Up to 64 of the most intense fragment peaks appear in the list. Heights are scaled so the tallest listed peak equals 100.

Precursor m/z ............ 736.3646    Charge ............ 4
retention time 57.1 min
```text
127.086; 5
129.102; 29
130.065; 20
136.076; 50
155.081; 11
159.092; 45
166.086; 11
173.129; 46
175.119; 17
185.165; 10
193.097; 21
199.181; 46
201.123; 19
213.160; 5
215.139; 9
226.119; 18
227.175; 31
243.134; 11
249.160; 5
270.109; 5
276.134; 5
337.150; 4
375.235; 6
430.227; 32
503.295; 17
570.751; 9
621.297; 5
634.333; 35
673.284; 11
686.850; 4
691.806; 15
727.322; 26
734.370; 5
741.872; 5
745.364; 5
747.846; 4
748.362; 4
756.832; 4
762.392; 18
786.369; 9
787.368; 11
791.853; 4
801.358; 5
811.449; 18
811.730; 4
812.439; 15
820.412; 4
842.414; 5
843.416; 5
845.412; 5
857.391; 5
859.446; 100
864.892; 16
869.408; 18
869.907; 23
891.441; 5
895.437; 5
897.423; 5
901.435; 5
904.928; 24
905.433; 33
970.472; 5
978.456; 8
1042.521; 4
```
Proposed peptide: LLEPGDFRHWNEWGAFQPQMQSLR - 0.99
Modifications: none
Molecular formula: C134H192N38O36S
Calculated monoisotopic mass: 2941.4082 Da
Mass error: +7.2 ppm
Cleavages seen: 10 of 23
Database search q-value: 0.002
Precursor neutral mass: 2941.429 Da
Peptide ends: one end was not made by the enzyme
Peaks accounted for: 127.09 [int(PG-CO)] | 155.08 [int(PG)] | 159.09 [W immonium] | 173.13 [int(SL-CO)] | 175.12 [y1] | 199.18 [a2] | 201.12 [int(SL)] | 215.14 [int(LE-CO)] | 226.12 [int(QP)] | 227.18 [b2] | 243.13 [int(LE)] | 270.11 [int(PGD)] | 276.13 [int(FQ)] | 375.24 [y3] | 430.23 [y7++] | 503.30 [y4] | 634.33 [y5] | 745.36 [y6-NH3] | 762.39 [y6] | 842.41 [y7-NH3] | 843.42 [y7-NH3 M+1] | 859.45 [y7] | 869.41 [b14++] | 869.91 [b14++ M+1] | 904.93 [b15++] | 905.43 [b15++ M+1] | 970.47 [y8-NH3] | 978.46 [b16++]

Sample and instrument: Taxonomy: Homo sapiens. Peptides were generated by digestion with trypsin. The peptide ions were fragmented by HCD; the mass spectrometer was Q Exactive.